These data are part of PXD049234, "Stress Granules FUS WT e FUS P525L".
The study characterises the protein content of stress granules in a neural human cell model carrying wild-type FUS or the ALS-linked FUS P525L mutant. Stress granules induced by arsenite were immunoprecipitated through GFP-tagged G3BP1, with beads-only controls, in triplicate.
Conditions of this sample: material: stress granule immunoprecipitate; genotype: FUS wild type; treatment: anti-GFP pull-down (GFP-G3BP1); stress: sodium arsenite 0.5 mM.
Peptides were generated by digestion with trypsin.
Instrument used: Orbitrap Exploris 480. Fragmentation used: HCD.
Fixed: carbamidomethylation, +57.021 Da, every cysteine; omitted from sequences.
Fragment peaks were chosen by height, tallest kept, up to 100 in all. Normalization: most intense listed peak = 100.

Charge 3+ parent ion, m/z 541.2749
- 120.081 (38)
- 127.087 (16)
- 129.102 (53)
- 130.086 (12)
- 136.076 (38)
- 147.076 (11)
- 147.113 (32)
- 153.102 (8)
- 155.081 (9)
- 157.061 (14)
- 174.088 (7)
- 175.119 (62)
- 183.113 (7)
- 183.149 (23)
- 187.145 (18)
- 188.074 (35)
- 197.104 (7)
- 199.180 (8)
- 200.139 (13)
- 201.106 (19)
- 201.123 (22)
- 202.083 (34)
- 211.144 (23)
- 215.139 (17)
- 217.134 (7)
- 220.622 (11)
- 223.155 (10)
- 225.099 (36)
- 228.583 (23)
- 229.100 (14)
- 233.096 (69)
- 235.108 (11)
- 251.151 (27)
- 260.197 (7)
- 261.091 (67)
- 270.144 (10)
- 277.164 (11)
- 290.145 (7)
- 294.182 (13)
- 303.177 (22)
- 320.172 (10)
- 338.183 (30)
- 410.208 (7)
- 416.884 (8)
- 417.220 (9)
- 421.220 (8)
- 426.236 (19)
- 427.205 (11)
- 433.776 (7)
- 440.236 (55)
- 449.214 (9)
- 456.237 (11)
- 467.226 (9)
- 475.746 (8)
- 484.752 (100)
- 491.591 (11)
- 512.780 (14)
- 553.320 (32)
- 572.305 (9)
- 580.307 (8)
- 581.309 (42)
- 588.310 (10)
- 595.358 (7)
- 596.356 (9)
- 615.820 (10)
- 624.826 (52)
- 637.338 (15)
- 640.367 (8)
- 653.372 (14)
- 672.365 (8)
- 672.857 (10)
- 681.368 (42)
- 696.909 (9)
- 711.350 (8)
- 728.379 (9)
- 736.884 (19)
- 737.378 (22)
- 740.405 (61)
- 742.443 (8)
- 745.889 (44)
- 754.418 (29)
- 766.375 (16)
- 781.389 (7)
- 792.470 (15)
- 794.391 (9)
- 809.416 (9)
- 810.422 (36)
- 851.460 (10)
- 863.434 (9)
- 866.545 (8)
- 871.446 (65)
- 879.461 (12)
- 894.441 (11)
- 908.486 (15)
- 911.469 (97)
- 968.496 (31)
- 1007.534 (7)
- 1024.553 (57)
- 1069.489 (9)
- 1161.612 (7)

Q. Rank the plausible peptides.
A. MEISHLTQELHQR (confidence 0.99)

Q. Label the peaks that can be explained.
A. y1+ at 175.119, IS-H2O internal at 183.113, LT-CO internal at 187.145, SH-CO internal at 197.104, IS internal at 201.123, LT internal at 215.139, y3++ at 220.622, HL-CO internal at 223.155, SH internal at 225.099, a2+ at 233.096, HL internal at 251.151, b2+ at 261.091, y4++ at 277.164, y2+ at 303.177, ISH-H2O internal at 320.172, ISH internal at 338.183, y10+++ at 416.884, y10+++ iso1 at 417.220, y3+ at 440.236, y7++ at 456.237, EISH internal at 467.226, y8++ at 512.780, y4+ at 553.320, y9-H2O++ at 572.305, y9++ at 581.309, y10-H2O++ at 615.820, y10++ at 624.826, y11-H2O++ at 672.365, y11-NH3++ at 672.857, y11++ at 681.368, b6+ at 711.350, y12-H2O++ at 736.884, y12-NH3++ at 737.378, y12++ at 745.889, b7-H2O+ at 794.391, y6+ at 810.422, y7-NH3+ at 894.441, y7+ at 911.469, y8-NH3+ at 1007.534, y8+ at 1024.553, b9+ at 1069.489, y9+ at 1161.612